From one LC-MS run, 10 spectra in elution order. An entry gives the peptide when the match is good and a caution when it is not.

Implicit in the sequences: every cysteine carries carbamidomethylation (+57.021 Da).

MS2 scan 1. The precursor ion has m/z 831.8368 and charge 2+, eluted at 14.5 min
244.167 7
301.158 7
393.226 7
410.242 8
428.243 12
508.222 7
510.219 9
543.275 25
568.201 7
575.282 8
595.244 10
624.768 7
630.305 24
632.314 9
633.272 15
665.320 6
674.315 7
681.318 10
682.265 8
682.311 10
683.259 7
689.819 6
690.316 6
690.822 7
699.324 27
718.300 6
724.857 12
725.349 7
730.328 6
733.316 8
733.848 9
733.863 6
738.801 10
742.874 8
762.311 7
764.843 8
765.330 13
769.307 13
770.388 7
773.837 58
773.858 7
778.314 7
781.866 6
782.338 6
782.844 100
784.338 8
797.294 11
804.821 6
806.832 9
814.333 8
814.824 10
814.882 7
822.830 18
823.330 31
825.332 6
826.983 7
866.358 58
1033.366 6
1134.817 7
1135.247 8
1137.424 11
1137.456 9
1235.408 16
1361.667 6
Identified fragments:
y2 244.167
y4 508.222
y5 595.244
y7 769.307
y8 866.358
y9 1033.366
y11 1235.408
y12^2 682.265
y13^2 738.801
b4 428.243
b5 543.275
b6 630.305
b7 797.294
y12-98^2 633.272
y13-98^2 689.819
b4-18 410.242
b7-98 699.324
b11-18 1137.456
prec-98^2 782.844
prec-18^2 822.830
prec-17^2 823.330
y13-98^2 M+1 690.316
y13-98^2 M+2 690.822
Proposed peptides:
* GEIKDSS[+79.9663]PSSSPS[+79.9663]PK: fair
* GEIKDSS[+79.9663]PSSS[+79.9663]PSPK: speculative
The fragments leave the site open.

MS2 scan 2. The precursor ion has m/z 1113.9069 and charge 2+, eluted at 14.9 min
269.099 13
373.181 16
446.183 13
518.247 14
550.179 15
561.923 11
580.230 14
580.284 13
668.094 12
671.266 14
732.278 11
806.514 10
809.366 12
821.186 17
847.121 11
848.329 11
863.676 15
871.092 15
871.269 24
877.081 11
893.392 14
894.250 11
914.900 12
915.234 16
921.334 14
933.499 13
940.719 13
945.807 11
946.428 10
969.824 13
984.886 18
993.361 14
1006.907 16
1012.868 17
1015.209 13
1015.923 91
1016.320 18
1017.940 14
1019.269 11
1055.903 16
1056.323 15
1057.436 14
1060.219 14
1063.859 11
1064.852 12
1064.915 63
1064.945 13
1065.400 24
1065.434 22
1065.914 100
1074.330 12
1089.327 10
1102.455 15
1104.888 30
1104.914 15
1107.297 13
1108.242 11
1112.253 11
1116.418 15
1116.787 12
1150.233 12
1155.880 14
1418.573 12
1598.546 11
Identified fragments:
b14-98 1598.546
prec-98^2 1064.915
prec-18^2 1104.914
Proposed peptides:
* S[+79.9663]DREETES[+79.9663]SEGEEAAAGGGAK: speculative
* S[+79.9663]DREETESS[+79.9663]EGEEAAAGGGAK: speculative
* S[+79.9663]DREET[+79.9663]ESSEGEEAAAGGGAK: speculative
The fragments leave the site open.

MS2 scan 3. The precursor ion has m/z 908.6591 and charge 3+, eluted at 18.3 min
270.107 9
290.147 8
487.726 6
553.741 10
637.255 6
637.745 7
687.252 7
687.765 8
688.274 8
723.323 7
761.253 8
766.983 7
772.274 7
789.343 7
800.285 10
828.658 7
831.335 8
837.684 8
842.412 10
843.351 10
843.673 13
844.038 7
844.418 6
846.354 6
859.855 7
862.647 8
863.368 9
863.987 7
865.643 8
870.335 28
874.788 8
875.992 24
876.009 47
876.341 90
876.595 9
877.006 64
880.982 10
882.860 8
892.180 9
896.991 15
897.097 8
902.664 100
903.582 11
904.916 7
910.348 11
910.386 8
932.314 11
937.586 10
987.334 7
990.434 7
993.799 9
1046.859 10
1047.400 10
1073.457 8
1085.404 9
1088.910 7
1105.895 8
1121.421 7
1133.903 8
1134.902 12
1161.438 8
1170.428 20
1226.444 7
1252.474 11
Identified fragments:
y2 290.147
y7 863.368
y9^2 553.741
y10^2 637.255
y11^2 687.765
y19^2 1133.903
y23^3 865.643
b8 687.252
y7-17 846.354
y8-17^2 487.726
b13-98 1252.474
b18-17^2 987.334
b23-98^2 1226.444
prec-98^3 876.009
prec-18^3 902.664
prec-98^3 M+1 876.341
Proposed peptides:
* EGEAAGGDHETES[+79.9663]TS[+79.9663]DKETDIDDR: tentative
* EGEAAGGDHET[+79.9663]ESTS[+79.9663]DKETDIDDR: speculative
* EGEAAGGDHETES[+79.9663]T[+79.9663]SDKETDIDDR: speculative
* EGEAAGGDHETEST[+79.9663]S[+79.9663]DKETDIDDR: speculative
The fragments leave the site open.

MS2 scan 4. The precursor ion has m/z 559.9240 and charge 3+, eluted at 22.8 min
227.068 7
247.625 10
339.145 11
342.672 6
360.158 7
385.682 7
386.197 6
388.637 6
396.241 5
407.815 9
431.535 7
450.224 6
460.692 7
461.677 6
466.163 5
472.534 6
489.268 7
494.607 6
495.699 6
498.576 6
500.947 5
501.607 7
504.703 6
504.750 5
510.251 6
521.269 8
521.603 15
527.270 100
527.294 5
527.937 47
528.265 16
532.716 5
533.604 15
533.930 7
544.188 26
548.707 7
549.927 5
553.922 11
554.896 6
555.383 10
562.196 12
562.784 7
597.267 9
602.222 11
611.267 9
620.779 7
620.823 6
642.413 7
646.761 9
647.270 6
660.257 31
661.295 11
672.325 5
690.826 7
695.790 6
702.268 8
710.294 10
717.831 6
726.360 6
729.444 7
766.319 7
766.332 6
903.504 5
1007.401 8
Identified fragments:
y5 555.383
y6 642.413
y7 729.444
y9 903.504
b9^2 562.196
b11^2 660.257
b13^2 766.332
b3-98 396.241
b5-98^2 339.145
b7-18^2 466.163
b11-98^2 611.267
prec-98^3 527.270
prec-18^3 553.922
Proposed peptides:
* RRT[+79.9663]NS[+79.9663]SSSSPVVLK: speculative
* RRTNSS[+79.9663]S[+79.9663]SSPVVLK: speculative
* RRTNS[+79.9663]SS[+79.9663]SSPVVLK: speculative
* RRTNS[+79.9663]S[+79.9663]SSSPVVLK: speculative
The fragments leave the site open.

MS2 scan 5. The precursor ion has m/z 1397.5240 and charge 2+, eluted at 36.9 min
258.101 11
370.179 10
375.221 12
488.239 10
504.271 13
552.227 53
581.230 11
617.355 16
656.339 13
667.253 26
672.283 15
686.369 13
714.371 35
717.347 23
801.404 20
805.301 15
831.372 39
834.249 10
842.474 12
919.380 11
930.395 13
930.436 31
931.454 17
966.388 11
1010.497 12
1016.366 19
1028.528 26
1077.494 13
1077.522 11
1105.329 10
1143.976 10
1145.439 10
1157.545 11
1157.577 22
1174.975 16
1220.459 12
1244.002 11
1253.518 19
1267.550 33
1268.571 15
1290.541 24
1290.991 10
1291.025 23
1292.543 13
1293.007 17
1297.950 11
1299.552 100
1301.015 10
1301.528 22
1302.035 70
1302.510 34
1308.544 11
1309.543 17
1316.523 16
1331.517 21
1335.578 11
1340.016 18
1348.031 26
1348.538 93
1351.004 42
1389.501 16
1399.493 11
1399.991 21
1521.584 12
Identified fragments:
y4 552.227
y5 667.253
y6 834.249
b7 831.372
b8 930.436
b9 1077.494
b11 1335.578
y8-98 1016.366
prec-98^2 1348.538
Proposed peptides:
* HIVNHDDVFEESEELS[+79.9663]S[+79.9663]DEEM[+15.9949]K: tentative
* HIVNHDDVFEES[+79.9663]EELSS[+79.9663]DEEM[+15.9949]K: speculative
The fragments leave the site open.

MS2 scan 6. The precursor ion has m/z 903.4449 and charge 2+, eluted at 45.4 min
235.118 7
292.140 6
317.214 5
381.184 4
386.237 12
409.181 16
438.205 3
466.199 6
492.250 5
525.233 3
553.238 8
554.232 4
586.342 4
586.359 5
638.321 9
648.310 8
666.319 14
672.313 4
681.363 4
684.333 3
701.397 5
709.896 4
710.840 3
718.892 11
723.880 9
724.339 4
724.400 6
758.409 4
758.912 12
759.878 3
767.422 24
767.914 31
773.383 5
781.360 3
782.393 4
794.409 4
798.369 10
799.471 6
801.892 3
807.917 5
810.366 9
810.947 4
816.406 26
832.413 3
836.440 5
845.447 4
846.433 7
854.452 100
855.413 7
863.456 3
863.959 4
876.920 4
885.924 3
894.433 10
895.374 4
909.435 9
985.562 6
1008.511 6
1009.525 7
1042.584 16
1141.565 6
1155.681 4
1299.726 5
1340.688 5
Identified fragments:
y3 317.214
y6 684.333
y7 798.369
y13 1340.688
y16^2 816.406
b4 409.181
b5 466.199
b6 553.238
b7 666.319
b9 810.366
b10 909.435
b11 1008.511
y4-98 386.237
y6-98 586.359
y7-17 781.360
y8-98 799.471
y10-98 985.562
y11-98 1042.584
y12-98 1155.681
y14-98 1299.726
y15-98^2 718.892
y16-98^2 767.422
y17-98^2 810.947
b7-18 648.310
a4 381.184
a5 438.205
a7 638.321
prec-98^2 854.452
prec-18^2 894.433
int(PH) 235.118
int(PHG) 292.140
Proposed peptides:
* SSPHGSLGSVVNSLS[+79.9663]GLK: good
* SSPHGSLGSVVNS[+79.9663]LSGLK: speculative
The fragments leave the site open.
Mods: phosphorylation on S15
Formula: C73H125N22O29P
Calculated mass: 1804.8720 Da

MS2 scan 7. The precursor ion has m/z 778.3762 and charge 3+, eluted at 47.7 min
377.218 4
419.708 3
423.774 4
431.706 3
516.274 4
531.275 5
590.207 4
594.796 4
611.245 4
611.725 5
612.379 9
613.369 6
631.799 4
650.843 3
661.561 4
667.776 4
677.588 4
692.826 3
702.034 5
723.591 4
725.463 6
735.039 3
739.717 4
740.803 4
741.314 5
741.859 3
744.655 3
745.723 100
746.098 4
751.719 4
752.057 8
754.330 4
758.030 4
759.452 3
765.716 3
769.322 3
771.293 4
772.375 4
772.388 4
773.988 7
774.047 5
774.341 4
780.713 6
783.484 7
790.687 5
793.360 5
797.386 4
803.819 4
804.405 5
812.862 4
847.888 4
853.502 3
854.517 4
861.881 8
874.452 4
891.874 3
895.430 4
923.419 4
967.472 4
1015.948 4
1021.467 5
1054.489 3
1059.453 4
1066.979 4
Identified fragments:
y5 612.379
y6 725.463
y17^2 967.472
b12^2 740.803
b9-17 1054.489
b10-17^2 611.245
b11-17^2 667.776
b18-18^2 1021.467
prec-98^3 745.723
prec-18^3 772.375
Proposed peptides:
* GWRPSSREDS[+79.9663]LEAGLPLQVR: speculative
* GWRPSS[+79.9663]REDSLEAGLPLQVR: speculative
* GWRPS[+79.9663]SREDSLEAGLPLQVR: speculative
The fragments leave the site open.

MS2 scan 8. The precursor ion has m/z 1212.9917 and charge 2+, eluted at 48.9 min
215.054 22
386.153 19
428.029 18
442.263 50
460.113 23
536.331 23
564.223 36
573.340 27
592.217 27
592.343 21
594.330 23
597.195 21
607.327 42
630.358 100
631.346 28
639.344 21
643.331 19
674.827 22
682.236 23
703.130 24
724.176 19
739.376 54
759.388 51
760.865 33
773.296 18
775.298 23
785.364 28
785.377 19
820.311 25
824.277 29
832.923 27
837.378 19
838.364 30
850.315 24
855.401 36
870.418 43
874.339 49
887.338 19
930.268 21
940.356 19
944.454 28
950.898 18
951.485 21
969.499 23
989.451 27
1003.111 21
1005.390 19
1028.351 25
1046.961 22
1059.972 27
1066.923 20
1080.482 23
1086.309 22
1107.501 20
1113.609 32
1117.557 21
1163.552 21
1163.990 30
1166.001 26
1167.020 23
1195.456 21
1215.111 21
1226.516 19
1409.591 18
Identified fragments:
y5 573.340
y6 630.358
y7 759.388
y10 1113.609
prec-98^2 1163.990
Proposed peptides:
* ELDDS[+79.9663]SSESS[+79.9663]DLQLEGPSTLR: speculative
* ELDDS[+79.9663]SSES[+79.9663]SDLQLEGPSTLR: speculative
* ELDDSSS[+79.9663]ESS[+79.9663]DLQLEGPSTLR: speculative
* ELDDSS[+79.9663]SESS[+79.9663]DLQLEGPSTLR: speculative
The fragments leave the site open.

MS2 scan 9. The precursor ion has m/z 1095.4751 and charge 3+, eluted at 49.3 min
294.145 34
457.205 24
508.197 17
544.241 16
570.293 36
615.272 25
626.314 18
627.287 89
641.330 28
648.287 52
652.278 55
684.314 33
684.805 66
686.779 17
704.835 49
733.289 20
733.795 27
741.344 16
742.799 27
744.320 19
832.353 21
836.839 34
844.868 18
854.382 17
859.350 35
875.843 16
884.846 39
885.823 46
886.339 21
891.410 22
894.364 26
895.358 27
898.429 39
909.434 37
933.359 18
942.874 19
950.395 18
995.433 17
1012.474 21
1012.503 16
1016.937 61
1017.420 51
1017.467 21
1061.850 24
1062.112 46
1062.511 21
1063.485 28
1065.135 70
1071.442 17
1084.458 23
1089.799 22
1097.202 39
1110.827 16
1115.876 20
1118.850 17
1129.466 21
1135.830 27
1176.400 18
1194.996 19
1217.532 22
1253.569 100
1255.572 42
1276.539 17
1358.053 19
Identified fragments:
y2 294.145
y3 457.205
y4 570.293
y5 641.330
y7 898.429
y10 1253.569
y10^2 627.287
y11^2 684.314
b16^2 859.350
b21^2 1129.466
b25^2 1358.053
b14-18^2 733.289
b18-18^2 950.395
prec-17^3 1089.799
b14-18^2 M+1 733.795
Proposed peptides:
* LHSLS[+79.9663]TSSDTTADSFSSLNPEEQEALYM[+15.9949]K: speculative
* LHS[+79.9663]LSTSSDTTADSFSSLNPEEQEALYM[+15.9949]K: speculative
* LHSLSTS[+79.9663]SDTTADSFSSLNPEEQEALYM[+15.9949]K: speculative
* LHSLSTSS[+79.9663]DTTADSFSSLNPEEQEALYM[+15.9949]K: speculative
The fragments leave the site open.

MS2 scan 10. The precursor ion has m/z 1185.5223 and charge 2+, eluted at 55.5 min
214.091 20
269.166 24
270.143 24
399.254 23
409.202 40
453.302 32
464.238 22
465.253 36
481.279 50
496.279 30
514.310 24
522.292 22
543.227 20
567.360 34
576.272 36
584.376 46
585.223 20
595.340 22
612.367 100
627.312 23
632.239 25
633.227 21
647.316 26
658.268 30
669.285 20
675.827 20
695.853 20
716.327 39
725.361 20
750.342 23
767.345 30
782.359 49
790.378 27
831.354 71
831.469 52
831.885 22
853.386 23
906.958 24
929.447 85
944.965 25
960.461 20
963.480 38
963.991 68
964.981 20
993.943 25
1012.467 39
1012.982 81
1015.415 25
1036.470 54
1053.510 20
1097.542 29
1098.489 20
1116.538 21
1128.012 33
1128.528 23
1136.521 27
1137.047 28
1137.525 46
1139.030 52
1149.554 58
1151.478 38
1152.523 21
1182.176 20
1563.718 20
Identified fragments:
y5 576.272
y6 647.316
y10 1151.478
b4 399.254
b6 612.367
y7-98 716.327
y8-98 853.386
y10-98 1053.510
y18-98^2 993.943
b5-17 496.279
b6-17 595.340
a6 584.376
prec-98^2 1136.521
Proposed peptides:
* ATLLNVPDLS[+79.9663]DSIHS[+79.9663]ANASER: good
Mods: phosphorylation on S10 and phosphorylation on S15
Formula: C92H154N28O41P2
Calculated mass: 2369.0302 Da
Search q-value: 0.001

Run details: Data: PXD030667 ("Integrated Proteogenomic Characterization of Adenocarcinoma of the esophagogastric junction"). Source species: Homo sapiens. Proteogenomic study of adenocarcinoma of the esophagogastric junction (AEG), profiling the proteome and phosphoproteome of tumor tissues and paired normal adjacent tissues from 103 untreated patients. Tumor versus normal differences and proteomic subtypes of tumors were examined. Enzymatic digestion was performed using trypsin. The peptides were measured on autoflex.